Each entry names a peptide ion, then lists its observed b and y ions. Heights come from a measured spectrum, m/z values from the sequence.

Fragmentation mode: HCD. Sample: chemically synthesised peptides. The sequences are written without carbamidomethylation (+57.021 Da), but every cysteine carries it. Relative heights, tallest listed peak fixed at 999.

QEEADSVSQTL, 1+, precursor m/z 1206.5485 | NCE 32
258.108 999 b2
387.151 996 b3
573.215 690 b5
660.247 833 b6

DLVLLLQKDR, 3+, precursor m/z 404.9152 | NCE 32
175.119 514 y1
229.118 363 b2
290.146 158 y2
330.195 158 y5²⁺
386.737 472 y6²⁺
418.241 280 y3
443.279 446 y7²⁺
546.299 636 y4
659.383 999 y5
772.468 819 y6

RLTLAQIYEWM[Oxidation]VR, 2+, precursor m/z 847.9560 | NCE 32
175.119 817 y1
270.192 62 b2
274.187 211 y2
342.214 49 b6²⁺
480.287 48 b8²⁺
484.324 59 b4
544.809 49 b9²⁺
555.361 93 b5
607.302 281 y4
683.420 129 b6
711.366 73 b11²⁺
796.504 302 b7
899.408 58 y6
959.567 160 b8
1088.610 999 b9
1211.588 50 y9
1274.689 126 b10
1520.793 44 b12
1538.804 46 y12

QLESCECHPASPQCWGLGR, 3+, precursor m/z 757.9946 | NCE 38
175.119 179 y1
232.140 70 y2
242.150 133 b2
345.224 29 y3
371.193 41 b3
402.246 237 y4
487.237 71 y8²⁺
588.325 220 y5
614.798 23 y11²⁺
748.356 324 y6
876.414 98 y7
951.396 31 y16²⁺
973.467 522 y8
1060.499 247 y9
1131.536 168 y10
1228.589 999 y11
1365.648 24 y12

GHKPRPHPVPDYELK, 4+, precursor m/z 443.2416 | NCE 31
147.113 88 y1
195.088 416 b2
260.197 179 y2
270.821 71 b7³⁺
288.672 8 b5²⁺
303.172 120 b8³⁺
323.183 43 b3
336.195 43 b9³⁺
337.198 10 b6²⁺
382.695 314 y6²⁺
389.239 42 y3
405.728 999 b7²⁺
420.235 7 b4
454.254 187 b8²⁺
503.788 155 b9²⁺
525.960 10 y13³⁺
552.303 193 y4
576.336 16 b5
609.828 67 b11²⁺
667.330 174 y5
691.360 26 b12²⁺
764.383 691 y6
810.448 97 b7
863.451 12 y7
1006.569 12 b9

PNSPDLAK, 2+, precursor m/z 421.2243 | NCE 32
147.113 851 y1
212.103 625 b2
218.150 383 y2
299.135 372 b3
331.234 319 y3
446.261 190 y4
511.215 219 b5
543.314 743 y5
630.346 778 y6
744.389 999 y7

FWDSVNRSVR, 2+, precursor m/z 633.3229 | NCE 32
175.119 488 y1
274.187 35 y2
334.155 153 b2
361.219 59 y3
409.236 999 y7²⁺
449.182 68 b3
466.749 66 y8²⁺
559.789 88 y9²⁺
817.464 36 y7
905.426 29 b7
932.491 92 y8
992.458 55 b8
1091.527 139 b9
1118.570 31 y9